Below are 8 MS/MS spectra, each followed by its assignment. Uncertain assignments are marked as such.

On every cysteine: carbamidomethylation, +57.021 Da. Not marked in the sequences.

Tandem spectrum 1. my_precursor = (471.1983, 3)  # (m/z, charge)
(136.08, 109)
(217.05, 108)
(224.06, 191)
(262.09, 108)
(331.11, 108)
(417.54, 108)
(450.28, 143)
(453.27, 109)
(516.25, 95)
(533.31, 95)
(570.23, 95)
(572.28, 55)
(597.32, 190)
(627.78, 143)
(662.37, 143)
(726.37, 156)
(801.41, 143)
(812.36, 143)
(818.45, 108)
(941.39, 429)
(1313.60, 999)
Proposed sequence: S(ph)TCTGVEM(ox)FRK (30%); or ST(ph)CTGVEM(ox)FRK (30%); or STCT(ph)GVEM(ox)FRK (25%)
Same sequence; the site is what is uncertain.
Neutral mass: 1410.573 Da
Fragment annotation (first sequence): b3-H3PO4+ = 331.11, y3+ = 450.28, y4+ = 597.32, y5+ = 726.37, y7-CH4SO+ = 818.45

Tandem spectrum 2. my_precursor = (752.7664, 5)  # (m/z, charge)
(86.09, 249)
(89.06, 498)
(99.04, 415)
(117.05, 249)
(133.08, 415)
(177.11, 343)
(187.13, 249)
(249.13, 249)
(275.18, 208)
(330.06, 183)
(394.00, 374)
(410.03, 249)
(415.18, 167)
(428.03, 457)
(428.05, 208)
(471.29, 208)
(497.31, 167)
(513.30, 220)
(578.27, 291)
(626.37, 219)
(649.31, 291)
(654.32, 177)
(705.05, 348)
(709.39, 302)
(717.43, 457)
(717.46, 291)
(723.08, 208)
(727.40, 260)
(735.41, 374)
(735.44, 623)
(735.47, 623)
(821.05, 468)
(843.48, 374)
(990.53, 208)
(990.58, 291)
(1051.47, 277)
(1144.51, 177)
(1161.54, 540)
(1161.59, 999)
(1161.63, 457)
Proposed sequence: YSMPVPMMNIINGGEHADNNVDIQEFMIQPVGAK (60%)
Neutral mass: 3758.796 Da
Fragment annotation: y5+ = 471.29, b5+ = 578.27, y8+ = 843.48, y9+ = 990.53

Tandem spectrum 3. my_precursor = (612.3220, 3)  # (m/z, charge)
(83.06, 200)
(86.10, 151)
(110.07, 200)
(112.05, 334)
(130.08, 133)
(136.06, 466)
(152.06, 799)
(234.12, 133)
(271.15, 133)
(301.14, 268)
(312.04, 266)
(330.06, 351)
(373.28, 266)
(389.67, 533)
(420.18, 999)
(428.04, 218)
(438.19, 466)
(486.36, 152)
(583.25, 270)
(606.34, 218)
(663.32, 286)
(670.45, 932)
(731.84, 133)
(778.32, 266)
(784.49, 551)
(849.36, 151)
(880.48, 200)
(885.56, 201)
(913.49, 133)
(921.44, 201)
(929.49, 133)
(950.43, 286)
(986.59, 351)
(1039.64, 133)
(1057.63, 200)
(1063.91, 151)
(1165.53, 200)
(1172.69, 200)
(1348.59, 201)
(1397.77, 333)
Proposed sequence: HYHPQDATTNPSLLLK (90%)
Elemental formula: C82H127N23O25; Share of listed intensity explained: 50%; Neutral mass: 1833.944 Da; Order not fixed by the main ion series: H1-H3, P4-D6, P11-S12, L14-K16
Fragment annotation: imm. L/I = 86.10, imm. H = 110.07, y3+ = 373.28, b6++ = 389.67, b3-H2O+ = 420.18, b3+ = 438.19, y4+ = 486.36, b10++ = 583.25, y6+ = 670.45, b13++ = 731.84, b6+ = 778.32, y7+ = 784.49, b7+ = 849.36, y9+ = 986.59, y10+ = 1057.63, y13+ = 1397.77

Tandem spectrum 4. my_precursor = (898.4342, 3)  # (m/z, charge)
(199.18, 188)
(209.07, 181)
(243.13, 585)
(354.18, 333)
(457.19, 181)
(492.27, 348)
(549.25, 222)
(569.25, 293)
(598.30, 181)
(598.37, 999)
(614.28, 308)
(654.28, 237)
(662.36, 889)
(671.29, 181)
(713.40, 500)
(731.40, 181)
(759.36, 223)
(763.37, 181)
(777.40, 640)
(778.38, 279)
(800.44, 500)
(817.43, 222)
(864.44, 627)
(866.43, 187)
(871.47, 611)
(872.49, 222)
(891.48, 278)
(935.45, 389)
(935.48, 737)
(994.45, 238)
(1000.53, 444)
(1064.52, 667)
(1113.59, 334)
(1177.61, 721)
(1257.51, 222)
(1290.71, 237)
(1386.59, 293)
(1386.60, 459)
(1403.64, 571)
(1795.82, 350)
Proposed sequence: IENQEGLNNFDEILEASDGIM(ox)VAR (90%)
Elemental formula: C113H181N31O43S; Share of listed intensity explained: 52%; Neutral mass: 2692.281 Da; Order not fixed by the main ion series: I1-E2, N3-E5, L7-N8, N9-L14, G19-R24
Fragment annotation: b2+ = 243.13, y6-CH4SO+ = 598.37, b5+ = 614.28, b6-NH3+ = 654.28, y6+ = 662.36, b6+ = 671.29, y7-CH4SO+ = 713.40, y14-NH3++ = 759.36, y7+ = 777.40, y8+ = 864.44, y9-CH4SO+ = 871.47, y9+ = 935.45, b9-H2O+ = 994.45, y10+ = 1064.52, b11-NH3+ = 1257.51, b12-NH3+ = 1386.59, y16+ = 1795.82

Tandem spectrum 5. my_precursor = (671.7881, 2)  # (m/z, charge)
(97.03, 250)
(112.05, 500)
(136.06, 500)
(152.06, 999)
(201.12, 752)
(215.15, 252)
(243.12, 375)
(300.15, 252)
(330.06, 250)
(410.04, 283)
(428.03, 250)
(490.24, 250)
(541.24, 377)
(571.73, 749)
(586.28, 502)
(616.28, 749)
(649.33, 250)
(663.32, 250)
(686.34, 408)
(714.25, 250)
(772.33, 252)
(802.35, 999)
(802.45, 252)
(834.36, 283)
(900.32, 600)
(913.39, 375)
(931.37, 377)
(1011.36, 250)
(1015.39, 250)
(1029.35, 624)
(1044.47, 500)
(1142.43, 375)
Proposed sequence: SLLEGEGS(ph)SGGGGR (85%)
Elemental formula: C49H84N17O25P; Share of listed intensity explained: 51%; Neutral mass: 1341.562 Da; Order not fixed by the main ion series: S1-L2, G5-E6, S9-R14
Fragment annotation: b2+ = 201.12, y6+ = 490.24, y12++ = 571.73, y8-H3PO4+ = 616.28, b7+ = 686.34, y8+ = 714.25, y10-H3PO4+ = 802.35, y10+ = 900.32, y11-H3PO4+ = 931.37, y11-H2O+ = 1011.36, y11+ = 1029.35, y12-H3PO4+ = 1044.47, y12+ = 1142.43

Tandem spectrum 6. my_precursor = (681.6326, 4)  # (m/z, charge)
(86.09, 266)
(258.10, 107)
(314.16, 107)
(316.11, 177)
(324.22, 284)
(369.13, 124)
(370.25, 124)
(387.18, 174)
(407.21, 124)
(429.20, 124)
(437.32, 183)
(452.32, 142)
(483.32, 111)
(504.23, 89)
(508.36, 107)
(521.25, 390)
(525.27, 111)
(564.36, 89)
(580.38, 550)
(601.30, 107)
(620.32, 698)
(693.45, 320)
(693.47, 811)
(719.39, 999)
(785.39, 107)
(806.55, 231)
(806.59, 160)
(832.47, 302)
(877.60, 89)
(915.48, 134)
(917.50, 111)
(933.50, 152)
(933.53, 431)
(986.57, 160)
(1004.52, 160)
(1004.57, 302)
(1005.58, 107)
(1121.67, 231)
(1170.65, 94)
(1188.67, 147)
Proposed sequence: AGKPLLIIAEDVEGEALATLVVNTMR (99%)
Elemental formula: C120H207N31O38S; Share of listed intensity explained: 67%; Neutral mass: 2722.501 Da; Order not fixed by the main ion series: A1-L6, E10-D11, V12-E15, A16-L17, T24-R26
Fragment annotation: imm. L/I = 86.09, y3+ = 407.21, internal IAED = 429.20, internal PLLI = 437.32, y4-NH3+ = 504.23, y4+ = 521.25, b6+ = 580.38, y5+ = 620.32, b7+ = 693.47, y6+ = 719.39, b8+ = 806.55, y7+ = 832.47, b9+ = 877.60, y8+ = 933.53, y9-H2O+ = 986.57, y9+ = 1004.57, b11+ = 1121.67, y11-H2O+ = 1170.65, y11+ = 1188.67

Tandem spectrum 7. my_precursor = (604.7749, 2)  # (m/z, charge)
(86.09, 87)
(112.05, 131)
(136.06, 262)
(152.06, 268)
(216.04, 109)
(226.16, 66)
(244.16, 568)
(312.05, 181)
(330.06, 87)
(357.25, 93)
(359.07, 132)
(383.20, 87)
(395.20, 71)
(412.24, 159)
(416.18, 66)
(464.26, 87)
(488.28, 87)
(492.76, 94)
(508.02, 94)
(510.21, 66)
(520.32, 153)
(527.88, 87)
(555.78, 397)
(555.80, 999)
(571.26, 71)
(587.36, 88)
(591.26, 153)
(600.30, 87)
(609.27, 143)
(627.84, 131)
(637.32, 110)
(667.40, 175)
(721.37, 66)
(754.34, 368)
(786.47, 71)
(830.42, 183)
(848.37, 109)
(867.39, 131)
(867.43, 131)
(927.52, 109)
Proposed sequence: GS(ph)GPYFYLPK (95%)
Elemental formula: C56H78N11O17P; Share of listed intensity explained: 28%; Neutral mass: 1207.535 Da; Order not fixed by the main ion series: G1-S2, P4-F6, P9-K10
Fragment annotation: imm. L/I = 86.09, y2+ = 244.16, y3+ = 357.25, y7++ = 464.26, y8++ = 492.76, y4+ = 520.32, precursor-H3PO4++ = 555.78, internal PYFY = 571.26, b6-H3PO4+ = 591.26, b8-H3PO4+ = 867.39

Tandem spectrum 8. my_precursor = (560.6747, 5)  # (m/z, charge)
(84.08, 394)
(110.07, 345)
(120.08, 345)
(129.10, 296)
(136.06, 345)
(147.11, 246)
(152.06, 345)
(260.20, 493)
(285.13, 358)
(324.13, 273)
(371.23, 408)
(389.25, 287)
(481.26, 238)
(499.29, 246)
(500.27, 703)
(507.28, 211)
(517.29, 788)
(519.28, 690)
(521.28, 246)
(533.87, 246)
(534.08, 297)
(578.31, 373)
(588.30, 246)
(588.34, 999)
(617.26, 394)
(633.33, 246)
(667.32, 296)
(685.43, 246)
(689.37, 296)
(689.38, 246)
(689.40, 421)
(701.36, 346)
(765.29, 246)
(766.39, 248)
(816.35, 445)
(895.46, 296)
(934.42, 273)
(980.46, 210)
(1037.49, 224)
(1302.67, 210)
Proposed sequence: KHNLPHNSLNFVFHGGS(ph)GSTAQEIK (50%); or KHNLPHNSLNFVFHGGSGS(ph)TAQEIK (40%)
Same sequence; the site is what is uncertain.
Neutral mass: 2798.337 Da
Fragment annotation (first sequence): imm. K-NH3 = 84.08, imm. H = 110.07, imm. F = 120.08, y1-H2O+ = 129.10, y1+ = 147.11, y2+ = 260.20, y3-H2O+ = 371.23, y4-H2O+ = 499.29, y4-NH3+ = 500.27, y4+ = 517.29, b9++ = 521.28, b10++ = 578.31, y5+ = 588.34, y12-H2O++ = 617.26, y6+ = 689.38, b12++ = 701.36, b13-NH3++ = 766.39, b11+ = 1302.67

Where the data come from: The biological material was derived from Escherichia coli. Bacterial proteins digested, phosphopeptides enriched with an optimised protocol, analysed by LC-MS/MS on a TripleTOF 5600. Proteolysis: trypsin. Recorded on TripleTOF 5600.